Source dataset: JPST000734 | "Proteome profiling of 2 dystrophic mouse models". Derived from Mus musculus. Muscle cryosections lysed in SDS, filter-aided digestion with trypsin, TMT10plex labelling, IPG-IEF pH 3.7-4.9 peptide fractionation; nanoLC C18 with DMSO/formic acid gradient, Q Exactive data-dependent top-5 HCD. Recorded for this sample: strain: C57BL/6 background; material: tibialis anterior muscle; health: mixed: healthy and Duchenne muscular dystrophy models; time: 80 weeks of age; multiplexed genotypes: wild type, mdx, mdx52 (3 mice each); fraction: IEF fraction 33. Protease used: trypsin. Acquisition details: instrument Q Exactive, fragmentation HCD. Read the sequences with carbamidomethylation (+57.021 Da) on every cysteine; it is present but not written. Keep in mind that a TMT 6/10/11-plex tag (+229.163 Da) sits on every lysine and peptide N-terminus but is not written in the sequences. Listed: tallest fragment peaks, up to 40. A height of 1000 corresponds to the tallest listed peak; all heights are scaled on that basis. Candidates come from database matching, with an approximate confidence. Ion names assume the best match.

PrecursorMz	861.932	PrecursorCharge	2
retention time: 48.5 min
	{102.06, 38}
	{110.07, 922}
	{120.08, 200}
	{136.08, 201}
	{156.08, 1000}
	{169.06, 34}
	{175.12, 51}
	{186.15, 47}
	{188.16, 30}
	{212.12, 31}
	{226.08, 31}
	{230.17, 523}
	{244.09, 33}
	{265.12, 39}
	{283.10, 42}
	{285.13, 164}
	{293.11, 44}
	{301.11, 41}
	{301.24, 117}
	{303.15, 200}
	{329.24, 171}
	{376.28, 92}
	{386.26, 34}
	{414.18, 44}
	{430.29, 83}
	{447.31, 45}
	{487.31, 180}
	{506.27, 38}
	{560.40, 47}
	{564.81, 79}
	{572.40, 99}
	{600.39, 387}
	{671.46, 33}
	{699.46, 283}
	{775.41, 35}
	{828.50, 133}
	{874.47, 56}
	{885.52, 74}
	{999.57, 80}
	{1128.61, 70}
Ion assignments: imm. E at 102.06 | imm. H at 110.07 | imm. F at 120.08 | imm. Y at 136.08 | y1 at 156.08 | internal NE-H2O at 226.08 | tag ion at 230.17 | internal NE at 244.09 | internal EY-CO at 265.12 | internal EGN-H2O at 283.10 | y2-H2O at 285.13 | internal EY at 293.11 | internal EGN at 301.11 | a1 at 301.24 | y2 at 303.15 | b1 at 329.24 | y3-H2O at 414.18 | b2 at 430.29 | b3 at 487.31 | a4 at 572.40 | b4 at 600.39 | a5 at 671.46 | b5 at 699.46 | b6 at 828.50 | b7 at 885.52 | b8 at 999.57 | b9 at 1128.61
Top candidate: VTGLVEGNEYEFH (secure, 99%)
Monoisotopic mass: 1721.8464 Da; Protein match: Titin (Ttn, A2ASS6); Location: 30003-30015; Taxon: Mus musculus; Observed mass: 1721.849 Da; Termini: one end was not made by the enzyme